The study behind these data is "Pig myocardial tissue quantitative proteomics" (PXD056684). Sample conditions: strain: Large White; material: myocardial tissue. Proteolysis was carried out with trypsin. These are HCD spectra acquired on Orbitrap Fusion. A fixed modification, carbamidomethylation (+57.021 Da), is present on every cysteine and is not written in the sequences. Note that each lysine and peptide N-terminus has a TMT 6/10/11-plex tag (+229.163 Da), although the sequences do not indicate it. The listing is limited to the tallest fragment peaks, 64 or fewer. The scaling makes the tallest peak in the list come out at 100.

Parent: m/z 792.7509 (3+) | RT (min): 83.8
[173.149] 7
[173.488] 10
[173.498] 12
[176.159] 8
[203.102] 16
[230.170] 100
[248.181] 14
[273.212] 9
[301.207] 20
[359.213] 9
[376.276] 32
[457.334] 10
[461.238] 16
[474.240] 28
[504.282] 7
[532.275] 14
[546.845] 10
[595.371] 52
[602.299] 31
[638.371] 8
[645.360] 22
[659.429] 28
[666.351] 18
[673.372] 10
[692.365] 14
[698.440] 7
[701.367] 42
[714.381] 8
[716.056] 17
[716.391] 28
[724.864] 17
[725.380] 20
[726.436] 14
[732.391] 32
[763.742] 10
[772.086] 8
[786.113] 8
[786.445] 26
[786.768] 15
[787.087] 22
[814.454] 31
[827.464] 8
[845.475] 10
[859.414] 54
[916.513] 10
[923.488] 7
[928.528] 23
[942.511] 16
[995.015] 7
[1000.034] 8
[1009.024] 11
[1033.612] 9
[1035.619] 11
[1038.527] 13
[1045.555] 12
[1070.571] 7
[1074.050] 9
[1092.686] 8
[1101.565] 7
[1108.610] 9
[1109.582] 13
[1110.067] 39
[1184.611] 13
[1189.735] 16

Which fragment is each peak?
203.102 y2, 230.170 cleaved tag, 273.212 a1, 301.207 b1, 461.238 b2, 504.282 a3, 532.275 b3, 645.360 b4, 659.429 y4, 666.351 y10^2, 714.381 b5-H2O, 724.864 b11^2, 726.436 int PGDKV, 732.391 b5, 814.454 y6-NH3, 827.464 b6-H2O, 845.475 b6, 859.414 b14^2, 916.513 b7, 928.528 y7, 1038.527 y17^2, 1045.555 b8

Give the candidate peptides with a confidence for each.
* ACALSIAESCRPGDKVPS | confident, 99%

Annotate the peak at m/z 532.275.
m/z 532.275 is due to b3, that is, the first 3 residues (ACA), charge 1+.

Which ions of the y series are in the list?
y2, y4, y7, y10 and y17.

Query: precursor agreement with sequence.
With a calculated m/z of 792.7520, the error comes to -1.4 ppm.

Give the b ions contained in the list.
b1, b2, b3, b4, b5, b6, b7, b8, b11 and b14.